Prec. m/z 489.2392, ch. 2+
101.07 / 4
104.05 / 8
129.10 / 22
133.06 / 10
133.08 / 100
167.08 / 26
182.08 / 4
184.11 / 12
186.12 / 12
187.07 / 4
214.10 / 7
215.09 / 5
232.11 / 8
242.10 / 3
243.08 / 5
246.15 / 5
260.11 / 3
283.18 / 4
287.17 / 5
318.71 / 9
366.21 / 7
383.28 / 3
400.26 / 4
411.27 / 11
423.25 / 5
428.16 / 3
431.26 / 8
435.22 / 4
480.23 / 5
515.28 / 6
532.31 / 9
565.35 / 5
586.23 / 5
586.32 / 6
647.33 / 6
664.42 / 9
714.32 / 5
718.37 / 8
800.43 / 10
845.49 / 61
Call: QMADTGKLN, confident
PTMs: none
Molecular formula: C39H68N12O15S
Calculated monoisotopic mass: 976.4648 Da
Precursor error: -1.0 ppm
Matched intensity: 24%
Bond coverage: 6 of 8
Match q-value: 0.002
From protein: Heterogeneous nuclear ribonucleoprotein U (HNRNPU, Q00839)
Location: 545-553
Taxon: Homo sapiens
Neutral mass: 976.464 Da
Stretches of unproven order: Q1-M2, G6-K7
Marked peaks:
- a1, 101.07
- y1, 133.06
- a2, 232.11
- b2-H2O, 242.10
- b2-NH3, 243.08
- y2, 246.15
- b2, 260.11
- internal TGK, 287.17
- internal TGKL, 400.26
- b4-H2O, 428.16
- y4, 431.26
- prec-H2O 2+, 480.23
- y5-NH3, 515.28
- y5, 532.31
- b6-H2O, 586.23
- y6, 647.33
- b7-H2O, 714.32
- y7, 718.37

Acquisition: The sample was sourced from Homo sapiens. Experimental condition: strain: HEK293T; material: cells, anti-FLAG immunoprecipitate (DVL3 gel band); genotype: FLAG-DVL3 overexpression; treatment: NEK2 co-expression; extract: unenriched digest. Digestion enzyme: trypsin. Setup: LTQ Orbitrap Elite, HCD.